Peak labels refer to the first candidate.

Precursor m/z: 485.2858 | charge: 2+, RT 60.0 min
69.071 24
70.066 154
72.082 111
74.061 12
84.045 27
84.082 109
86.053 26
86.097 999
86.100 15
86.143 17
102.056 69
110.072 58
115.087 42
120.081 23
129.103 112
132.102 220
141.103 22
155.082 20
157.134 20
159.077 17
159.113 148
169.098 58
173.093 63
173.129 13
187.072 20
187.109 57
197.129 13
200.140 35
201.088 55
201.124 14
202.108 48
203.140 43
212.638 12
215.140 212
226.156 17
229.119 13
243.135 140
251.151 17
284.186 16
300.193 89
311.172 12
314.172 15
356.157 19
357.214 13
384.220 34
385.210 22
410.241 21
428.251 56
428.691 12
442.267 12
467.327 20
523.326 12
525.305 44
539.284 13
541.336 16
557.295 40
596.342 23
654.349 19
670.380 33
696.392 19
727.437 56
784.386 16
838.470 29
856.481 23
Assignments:
mz,ion
70.066,imm P
72.082,imm V
84.045,imm E-18
84.082,imm K-17
86.097,imm L/I
102.056,imm E
132.102,y1
141.103,int PA-28
169.098,int PA
173.093,int EA-28
200.140,int AK
201.088,int EA
201.124,int VE-28
203.140,y2
215.140,a2
229.119,int VE
243.135,b2
300.193,y3
314.172,b3
357.214,int KVE
384.220,b7^2
428.251,int EAKV
442.267,b4
523.326,b5-18
541.336,b5
670.380,b6
727.437,y7
838.470,b8
856.481,y8
Top hit: IEAKVEPAL
Posterior probability: 99%
Molecular formula: C44H76N10O14 | Precursor error: +2.9 ppm | Explained intensity: 73% | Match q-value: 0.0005 | Protein match: Rhotekin-2 (RTKN2, Q8IZC4) | Position in protein: 326-334 | Organism: Homo sapiens | Observed mass: 968.557 Da | Order not shown by the fragments: none

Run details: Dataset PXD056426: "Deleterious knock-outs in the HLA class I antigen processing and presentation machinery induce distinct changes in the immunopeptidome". Organism of origin: Homo sapiens. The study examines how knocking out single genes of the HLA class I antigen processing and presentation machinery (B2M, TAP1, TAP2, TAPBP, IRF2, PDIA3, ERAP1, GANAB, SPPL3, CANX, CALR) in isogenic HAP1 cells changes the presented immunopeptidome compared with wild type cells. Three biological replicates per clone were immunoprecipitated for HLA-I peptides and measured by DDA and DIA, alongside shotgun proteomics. Conditions of this sample: strain: HAP1; material: cultured cells; extract: HLA class I immunopeptides (W6/32 immunoprecipitation). No protease digestion was performed before the peptides were measured. Instrument: Q Exactive HF; fragmentation: HCD.